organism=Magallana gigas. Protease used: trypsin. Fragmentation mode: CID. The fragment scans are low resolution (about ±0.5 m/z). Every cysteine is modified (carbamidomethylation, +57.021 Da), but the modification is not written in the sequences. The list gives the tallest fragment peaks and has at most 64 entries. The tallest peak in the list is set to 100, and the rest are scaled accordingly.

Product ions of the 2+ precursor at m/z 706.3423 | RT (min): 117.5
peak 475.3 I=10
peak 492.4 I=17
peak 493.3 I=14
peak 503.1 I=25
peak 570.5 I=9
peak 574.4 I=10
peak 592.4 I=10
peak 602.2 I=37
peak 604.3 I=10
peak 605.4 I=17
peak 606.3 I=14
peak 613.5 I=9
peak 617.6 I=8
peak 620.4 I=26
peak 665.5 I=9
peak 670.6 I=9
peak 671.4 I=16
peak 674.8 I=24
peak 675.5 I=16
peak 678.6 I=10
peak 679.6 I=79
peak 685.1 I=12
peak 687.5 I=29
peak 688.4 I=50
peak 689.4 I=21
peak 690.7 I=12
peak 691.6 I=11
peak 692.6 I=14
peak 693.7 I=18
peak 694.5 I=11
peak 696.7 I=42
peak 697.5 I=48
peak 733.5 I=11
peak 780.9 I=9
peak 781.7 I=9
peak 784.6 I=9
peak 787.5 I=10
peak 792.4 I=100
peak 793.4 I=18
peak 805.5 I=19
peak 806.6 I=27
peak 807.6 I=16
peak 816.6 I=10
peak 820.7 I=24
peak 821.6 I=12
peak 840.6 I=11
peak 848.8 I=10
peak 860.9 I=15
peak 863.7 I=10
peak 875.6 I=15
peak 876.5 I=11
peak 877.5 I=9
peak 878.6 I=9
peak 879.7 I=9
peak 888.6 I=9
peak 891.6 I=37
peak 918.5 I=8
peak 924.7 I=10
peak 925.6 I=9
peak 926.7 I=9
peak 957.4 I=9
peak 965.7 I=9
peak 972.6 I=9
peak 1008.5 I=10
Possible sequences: {"EYDLVLDM[Oxidation]LER": 0.98}
Modified residues: oxidation on M8; Formula: C61H98N14O22S; Explained intensity: 28%; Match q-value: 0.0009; Taxon: Magallana gigas; Neutral mass: 1410.670 Da; Residues whose order the peaks leave open: E1-L4, D7-R11
Assigned peaks:
792.4  y6
679.6  y5
697.5  parent-H2O²⁺
891.6  y7
620.4  b5
793.4  y6 M+1
733.5  b6